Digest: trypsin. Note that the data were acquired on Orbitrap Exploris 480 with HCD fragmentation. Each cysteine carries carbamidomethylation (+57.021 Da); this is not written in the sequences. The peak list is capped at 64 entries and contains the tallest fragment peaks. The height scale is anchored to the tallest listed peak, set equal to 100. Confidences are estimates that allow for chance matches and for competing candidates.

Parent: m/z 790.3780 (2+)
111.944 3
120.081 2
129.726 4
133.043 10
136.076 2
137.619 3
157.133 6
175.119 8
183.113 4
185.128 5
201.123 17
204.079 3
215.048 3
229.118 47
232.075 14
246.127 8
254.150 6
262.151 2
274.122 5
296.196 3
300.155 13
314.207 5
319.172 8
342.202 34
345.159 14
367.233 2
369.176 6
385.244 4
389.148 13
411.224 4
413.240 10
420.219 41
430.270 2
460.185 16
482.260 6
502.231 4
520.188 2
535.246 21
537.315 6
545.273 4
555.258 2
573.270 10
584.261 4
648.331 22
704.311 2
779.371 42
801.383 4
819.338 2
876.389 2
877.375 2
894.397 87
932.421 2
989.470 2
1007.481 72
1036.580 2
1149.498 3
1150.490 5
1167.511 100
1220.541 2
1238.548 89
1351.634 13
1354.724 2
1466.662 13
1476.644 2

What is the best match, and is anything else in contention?
IDIACLDMLDTGSR (prob. 0.99)

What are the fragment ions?
133.043 imm(C(cam))
157.133 IA-CO internal
175.119 y1
185.128 IA internal
201.123 a2
204.079 AC-CO internal
229.118 b2
232.075 AC internal
246.127 CL-CO internal
262.151 y2
274.122 CL internal
300.155 DIA internal
314.207 a3
319.172 y3
342.202 b3
345.159 IAC internal
385.244 a4
389.148 CLD internal
413.240 b4
420.219 y4
460.185 DIAC internal
520.188 CLDM internal
535.246 y5
545.273 a5
555.258 b5-H2O
573.270 b5
584.261 y10(2+)
648.331 y6
779.371 y7
801.383 b7
876.389 y8-H2O
877.375 y8-NH3
894.397 y8
932.421 b8
989.470 y9-H2O
1007.481 y9
1149.498 y10-H2O
1150.490 y10-NH3
1167.511 y10
1220.541 y11-H2O
1238.548 y11
1351.634 y12
1466.662 y13

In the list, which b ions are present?
b2, b3, b4, b5, b7 and b8.